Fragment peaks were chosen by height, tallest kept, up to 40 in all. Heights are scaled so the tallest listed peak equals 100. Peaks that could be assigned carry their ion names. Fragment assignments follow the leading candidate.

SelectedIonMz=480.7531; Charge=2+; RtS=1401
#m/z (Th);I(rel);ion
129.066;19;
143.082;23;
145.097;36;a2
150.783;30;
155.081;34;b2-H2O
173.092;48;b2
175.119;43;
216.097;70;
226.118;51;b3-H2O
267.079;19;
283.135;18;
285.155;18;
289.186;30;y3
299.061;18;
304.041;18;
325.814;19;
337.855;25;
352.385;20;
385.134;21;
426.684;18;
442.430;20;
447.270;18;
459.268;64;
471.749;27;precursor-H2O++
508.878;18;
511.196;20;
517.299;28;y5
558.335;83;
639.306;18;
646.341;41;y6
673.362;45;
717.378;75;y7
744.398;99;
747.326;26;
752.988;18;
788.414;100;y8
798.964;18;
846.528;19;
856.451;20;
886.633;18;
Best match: ATAAEVEAAK (very high, 99%)
Mods: none; Formula: C40H69N11O16; Precursor mass error: -0.8 ppm; Explained intensity: 35%; Stretches of unproven order: A1-T2, V6-E7, A8-K10

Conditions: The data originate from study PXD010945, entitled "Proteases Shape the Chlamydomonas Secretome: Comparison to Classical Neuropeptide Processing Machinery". The sample material stems from Chlamydomonas reinhardtii. The peptides come from proteins digested with trypsin. MS instrument: Orbitrap Fusion.